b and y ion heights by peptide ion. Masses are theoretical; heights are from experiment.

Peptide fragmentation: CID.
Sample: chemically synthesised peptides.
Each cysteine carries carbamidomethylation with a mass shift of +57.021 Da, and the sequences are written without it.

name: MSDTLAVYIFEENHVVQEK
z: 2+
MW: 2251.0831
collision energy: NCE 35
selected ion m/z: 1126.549
#Peak m/z|I(rel)|Ion
334.1067|21|b_3
404.2140|43|y_3
435.1544|9|b_4
503.2824|94|y_4
548.2385|52|b_5
556.2725|28|y_9++
602.3508|57|y_5
619.2756|65|b_6
686.3488|30|y_11++
718.3440|107|b_7
739.4097|61|y_6
767.8804|21|y_12++
817.4147|18|y_13++
825.8771|47|b_14++
853.4526|999|y_7
875.4113|15|b_15++
881.4073|140|b_8
909.4753|88|y_15++
924.9455|29|b_16++
959.9991|99|y_16++
982.4952|156|y_8
994.4914|119|b_9
1017.5126|84|y_17++
1053.4961|120|b_18++
1061.0286|53|y_18++
1111.5378|309|y_9
1141.5598|22|b_10
1258.6062|553|y_10
1270.6024|60|b_11
1371.6903|332|y_11
1399.6450|17|b_12
1513.6879|20|b_13
1534.7537|762|y_12
1633.8220|168|y_13
1650.7468|64|b_14
1704.8591|106|y_14
1749.8153|138|b_15
1817.9432|8|y_15
1848.8837|135|b_16
//

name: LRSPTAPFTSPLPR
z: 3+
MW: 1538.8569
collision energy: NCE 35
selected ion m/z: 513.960
#Peak m/z|I(rel)|Ion
175.1190|9|y_1
179.1159|1|b_3++
193.1315|1|y_3++
241.6579|149|y_4++
270.1924|13|b_2
272.1717|66|y_2
278.1661|6|b_5++
285.1739|119|y_5++
313.6847|46|b_6++
335.6978|94|y_6++
357.2245|18|b_3
362.2110|164|b_7++
385.2558|41|y_3
409.2320|1|y_7++
435.7452|321|b_8++
454.2773|30|b_4
457.7584|977|y_8++
482.3085|999|y_4
486.2691|340|b_9++
493.2769|197|y_9++
529.7851|498|b_10++
543.8007|2|y_10++
555.3250|60|b_5
569.3406|319|y_5
578.3115|20|b_11++
592.3271|5|y_11++
626.3621|848|b_6
634.8535|44|b_12++
635.8431|47|y_12++
670.3882|233|y_6
683.3799|9|b_13++
723.4148|2|b_7
817.4567|48|y_7
870.4832|107|b_8
914.5094|29|y_8
971.5309|44|b_9
985.5466|1|y_9
1058.5629|34|b_10
//

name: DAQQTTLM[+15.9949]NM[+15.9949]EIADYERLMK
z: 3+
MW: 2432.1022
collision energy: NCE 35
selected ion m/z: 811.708
#Peak m/z|I(rel)|Ion
274.1729|11|y_4++
315.1299|104|b_3
420.2258|28|y_6++
443.1885|129|b_4
477.7393|15|y_7++
513.2579|22|y_8++
544.2361|148|b_5
547.3384|64|y_4
569.7999|65|y_9++
634.3212|86|y_10++
645.2839|79|b_6
676.3810|54|y_5
707.8389|151|y_11++
758.3679|177|b_7
838.3781|717|y_13++
839.4444|205|y_6
894.9201|242|y_14++
905.4033|42|b_8
945.4439|999|y_15++
954.4713|12|y_7
995.9678|966|y_16++
1019.4462|65|b_9
1021.9434|3|b_17++
1059.9971|685|y_17++
1078.4854|29|b_18++
1124.0264|131|y_18++
1144.0056|58|b_19++
1159.5449|16|y_19++
1166.4817|41|b_10
1267.6351|41|y_10
1295.5242|15|b_11
1414.6705|4|y_11
//

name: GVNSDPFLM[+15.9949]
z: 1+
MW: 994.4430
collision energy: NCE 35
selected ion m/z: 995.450
#Peak m/z|I(rel)|Ion
279.1373|8|y_2
358.1721|65|b_4
426.2057|9|y_3
473.1991|39|b_5
523.2585|634|y_4
570.2518|12|b_6
638.2854|56|y_5
717.3203|231|b_7
725.3174|40|y_6
830.4043|999|b_8
839.3604|93|y_7
938.4288|1|y_8
//

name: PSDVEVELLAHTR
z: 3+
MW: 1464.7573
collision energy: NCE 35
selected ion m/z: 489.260
#Peak m/z|I(rel)|Ion
175.1190|39|y_1
185.0921|55|b_2
207.1164|38|y_3++
242.6350|55|y_4++
276.1666|129|y_2
299.1770|106|y_5++
300.1190|62|b_3
355.7190|200|y_6++
399.1874|50|b_4
413.2256|356|y_3
420.2403|50|y_7++
469.7745|134|y_8++
484.2627|558|y_4
528.2300|126|b_5
534.2958|142|y_9++
583.8300|92|y_10++
595.8062|62|b_11++
597.3467|369|y_5
627.2985|102|b_6
641.3435|664|y_11++
646.3301|36|b_12++
684.8595|999|y_12++
710.4308|153|y_6
756.3410|356|b_7
839.4734|91|y_7
869.4251|265|b_8
938.5418|24|y_8
982.5092|29|b_9
1053.5463|15|b_10
1067.5844|10|y_9
1166.6528|1|y_10
//

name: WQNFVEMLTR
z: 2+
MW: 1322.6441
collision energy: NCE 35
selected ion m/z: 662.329
#Peak m/z|I(rel)|Ion
276.1666|78|y_2
315.1452|241|b_2
325.1705|1|y_5++
374.7047|1|y_6++
389.2507|80|y_3
429.1881|58|b_3
448.2390|10|y_7++
520.2912|135|y_4
569.2897|32|y_9++
576.2565|112|b_4
649.3338|263|y_5
675.3250|42|b_5
748.4022|306|y_6
804.3675|39|b_6
895.4706|189|y_7
935.4080|21|b_7
1009.5135|999|y_8
1048.4921|37|b_8
1137.5721|32|y_9
1149.5398|33|b_9
//

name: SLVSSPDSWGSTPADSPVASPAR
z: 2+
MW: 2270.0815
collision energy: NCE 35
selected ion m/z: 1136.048
#Peak m/z|I(rel)|Ion
343.2088|31|y_3
387.2238|5|b_4
430.2408|68|y_4
474.2558|6|b_5
501.2780|54|y_5
534.2776|1|y_11++
571.3086|2|b_6
600.3464|5|y_6
628.3175|1|y_13++
656.8282|4|y_14++
686.3356|14|b_7
697.3992|160|y_7
749.8679|5|y_15++
773.3676|16|b_8
784.4312|260|y_8
793.3839|11|y_16++
850.8973|3|y_17++
899.4238|359|y_18++
899.4581|359|y_9
942.9398|144|y_19++
959.4469|78|b_9
970.4952|28|y_10
986.4557|194|y_20++
1016.4683|39|b_10
1035.9900|90|y_21++
1067.5480|999|y_11
1092.5320|10|y_22++
1103.5004|84|b_11
1168.5957|339|y_12
1204.5481|136|b_12
1255.6277|113|y_13
1301.6008|8|b_13
1312.6492|520|y_14
1372.6379|40|b_14
1487.6649|113|b_15
1498.7285|100|y_15
1574.6969|56|b_16
1585.7605|71|y_16
1671.7496|3|b_17
1700.7875|6|y_17
1770.8181|49|b_18
1797.8402|171|y_18
1841.8552|57|b_19
1884.8722|25|y_19
1928.8872|50|b_20
1971.9043|13|y_20
//

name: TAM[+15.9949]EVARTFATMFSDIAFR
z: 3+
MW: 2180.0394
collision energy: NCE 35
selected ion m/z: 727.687
#Peak m/z|I(rel)|Ion
311.1714|32|y_5++
320.1275|23|b_3
322.1874|400|y_2
388.1920|15|b_7++
393.2245|232|y_3
428.2216|70|y_7++
438.7158|41|b_8++
449.1701|34|b_4
493.7419|43|y_8++
506.3085|138|y_4
512.2501|119|b_9++
547.7686|169|b_10++
548.2385|85|b_5
598.2924|427|b_11++
619.2756|110|b_6
621.3355|405|y_5
653.3184|95|y_11++
663.8127|383|b_12++
708.3675|716|y_6
737.3469|116|b_13++
775.3767|93|b_7
780.8629|334|b_14++
781.8928|168|y_13++
817.4114|80|y_14++
838.3763|284|b_15++
855.4359|970|y_7
866.9456|66|y_15++
876.4244|88|b_8
894.9184|391|b_16++
930.4370|999|b_17++
931.4669|442|y_16++
986.4764|227|y_8
1003.9712|96|b_18++
1004.9846|321|y_17++
1023.4928|83|b_9
1040.5032|43|y_18++
1087.5240|147|y_9
1094.5299|113|b_10
1158.5612|88|y_10
1195.5776|90|b_11
1326.6180|43|b_12
//

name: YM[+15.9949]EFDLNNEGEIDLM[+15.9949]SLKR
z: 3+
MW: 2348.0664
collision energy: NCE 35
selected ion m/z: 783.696
#Peak m/z|I(rel)|Ion
252.1686|1|y_4++
303.2139|5|y_2
311.1060|92|b_2
325.6863|3|y_5++
382.2284|15|y_6++
416.2980|4|y_3
439.7419|2|y_7++
440.1486|65|b_3
496.2839|19|y_8++
503.3300|14|y_4
587.2170|42|b_4
589.3159|15|y_10++
650.3654|12|y_5
653.8372|16|y_11++
702.2440|57|b_5
710.8586|53|y_12++
763.4495|58|y_6
767.8801|183|y_13++
815.3280|22|b_6
824.4222|187|y_14++
878.4764|23|y_7
881.9356|267|y_15++
929.3710|10|b_7
955.4698|389|y_16++
991.5605|8|y_8
1019.9911|999|y_17++
1043.4138|7|b_8
1087.9846|5|b_18++
1093.5088|32|y_18++
1120.6030|4|y_9
1172.4564|6|b_9
1177.6245|11|y_10
1229.4779|3|b_10
1306.6671|3|y_11
1358.5205|4|b_11
1420.7101|2|y_12
1471.6046|2|b_12
1586.6315|6|b_13
//

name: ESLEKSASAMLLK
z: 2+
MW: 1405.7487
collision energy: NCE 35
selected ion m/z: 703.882
#Peak m/z|I(rel)|Ion
217.0819|16|b_2
260.1969|79|y_2
330.1660|34|b_3
367.2175|1|y_7++
373.1900|73|b_7++
373.2809|73|y_3
452.2245|14|b_9++
459.2086|134|b_4
474.7810|102|y_9++
504.3214|93|y_4
517.7448|49|b_10++
539.3022|55|y_10++
574.2868|67|b_11++
575.3585|111|y_5
587.3035|43|b_5
595.8443|212|y_11++
630.8289|43|b_12++
639.3603|403|y_12++
662.3906|181|y_6
674.3356|85|b_6
733.4277|289|y_7
745.3727|36|b_7
820.4597|999|y_8
832.4047|14|b_8
903.4418|60|b_9
948.5547|486|y_9
1034.4823|116|b_10
1077.5973|225|y_10
1147.5664|191|b_11
1190.6813|23|y_11
1260.6504|175|b_12
1277.7134|11|y_12
//

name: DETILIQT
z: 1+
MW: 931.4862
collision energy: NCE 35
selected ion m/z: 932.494
#Peak m/z|I(rel)|Ion
346.1245|10|b_3
361.2082|16|y_3
459.2086|66|b_4
474.2922|53|y_4
572.2926|361|b_5
587.3763|17|y_5
685.3767|999|b_6
688.4240|24|y_6
813.4352|301|b_7
817.4666|4|y_7
//

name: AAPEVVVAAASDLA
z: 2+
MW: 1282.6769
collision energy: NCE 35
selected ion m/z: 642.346
#Peak m/z|I(rel)|Ion
203.1390|51|y_2
240.1343|26|b_3
318.1660|21|y_3
369.1768|61|b_4
405.1980|124|y_4
468.2453|388|b_5
476.2351|474|y_5
547.2722|711|y_6
567.3137|764|b_6
618.3093|999|y_7
666.3821|775|b_7
717.3777|664|y_8
737.4192|623|b_8
808.4564|832|b_9
816.4462|325|y_9
879.4935|331|b_10
915.5146|52|y_10
966.5255|85|b_11
1044.5571|5|y_11
1081.5524|383|b_12
1141.6100|3|y_12
1194.6365|18|b_13
1212.6471|2|y_13
//

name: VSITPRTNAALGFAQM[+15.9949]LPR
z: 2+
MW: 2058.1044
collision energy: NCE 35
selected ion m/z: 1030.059
#Peak m/z|I(rel)|Ion
300.1918|24|b_3
385.2558|219|y_3
401.2395|137|b_4
498.2922|98|b_5
506.2827|19|b_10++
532.2912|83|y_4
560.3026|42|y_10++
591.3355|65|b_12++
652.8427|19|y_12++
654.3933|418|b_6
660.3497|149|y_5
664.8697|64|b_13++
700.3882|117|b_14++
703.3665|107|y_13++
731.3868|236|y_6
755.4410|283|b_7
764.4175|181|b_15++
781.4170|308|y_14++
829.9434|999|y_15++
869.4839|382|b_8
878.4553|191|y_7
880.4672|326|y_16++
894.4773|52|b_17++
935.4767|548|y_8
940.5211|417|b_9
1011.5582|536|b_10
1048.5608|280|y_9
1119.5979|278|y_10
1124.6422|411|b_11
1181.6637|268|b_12
1190.6350|285|y_11
1304.6780|204|y_12
1328.7321|322|b_13
1399.7692|251|b_14
1405.7256|345|y_13
1527.8278|279|b_15
1561.8268|25|y_14
1658.8795|62|y_15
1674.8632|72|b_16
1759.9272|67|y_16
1787.9473|308|b_17
1885.0000|137|b_18
//

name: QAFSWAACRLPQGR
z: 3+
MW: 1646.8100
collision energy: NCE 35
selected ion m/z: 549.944
#Peak m/z|I(rel)|Ion
175.1190|20|y_1
200.1030|51|b_2
229.1295|55|y_4++
232.1404|15|y_2
347.1714|25|b_3
360.1990|10|y_3
363.7221|93|y_6++
434.2034|127|b_4
443.7374|242|y_7++
457.2518|502|y_4
479.2560|499|y_8++
514.7745|874|y_9++
570.3358|24|y_5
596.2900|55|b_10++
607.8142|420|y_10++
644.8164|54|b_11++
651.3302|594|y_11++
691.3198|48|b_6
708.8457|219|b_12++
724.8644|999|y_12++
737.3564|52|b_13++
760.3830|54|y_13++
762.3569|8|b_7
886.4676|3|y_7
922.3876|7|b_8
957.5047|6|y_8
1214.6211|6|y_10
1288.6255|7|b_11
//